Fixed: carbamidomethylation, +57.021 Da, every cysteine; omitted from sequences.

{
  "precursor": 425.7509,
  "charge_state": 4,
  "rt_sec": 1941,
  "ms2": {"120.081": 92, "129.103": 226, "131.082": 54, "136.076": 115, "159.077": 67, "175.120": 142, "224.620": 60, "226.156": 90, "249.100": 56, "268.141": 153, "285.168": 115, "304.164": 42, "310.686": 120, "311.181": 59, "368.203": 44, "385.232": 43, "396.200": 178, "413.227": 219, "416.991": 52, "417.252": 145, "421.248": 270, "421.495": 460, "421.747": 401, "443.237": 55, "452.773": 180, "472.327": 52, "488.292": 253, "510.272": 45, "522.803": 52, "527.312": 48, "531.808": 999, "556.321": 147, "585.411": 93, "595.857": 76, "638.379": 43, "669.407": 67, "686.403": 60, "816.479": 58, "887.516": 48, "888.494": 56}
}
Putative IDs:
1. QRQPKSAAFLLRER	confident, 99%
Modifications: none
Elemental formula: C74H126N26O20
Calculated monoisotopic mass: 1698.9642 Da
Precursor mass error: +6.1 ppm
Intensity explained: 84%
Protein: Beta-glucuronidase (GUSB, P08236)
Protein positions: 612-625
Taxon: Homo sapiens
Measured neutral mass: 1698.974 Da
Labelled peaks:
immonium F	120.081
internal-SA-CO	131.082
internal-SA	159.077
y1	175.120
internal-PK	226.156
b2-NH3	268.141
b2	285.168
y2	304.164
b5-H2O 2+	310.686
b5-NH3 2+	311.181
a3	385.232
b3-NH3	396.200
b3	413.227
y6 2+	417.252
parent-H2O 4+	421.248
parent-NH3 4+	421.495
parent-NH3 4+ M+1	421.747
y3-NH3	443.237
y7 2+	452.773
y8 2+	488.292
y9-H2O 2+	522.803
y9 2+	531.808
y4-NH3	556.321
y10 2+	595.857
b5	638.379
y5-NH3	669.407
y6-NH3	816.479
y7-NH3	887.516

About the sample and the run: The sample material stems from Homo sapiens. enzyme=trypsin. Dissociation method: HCD.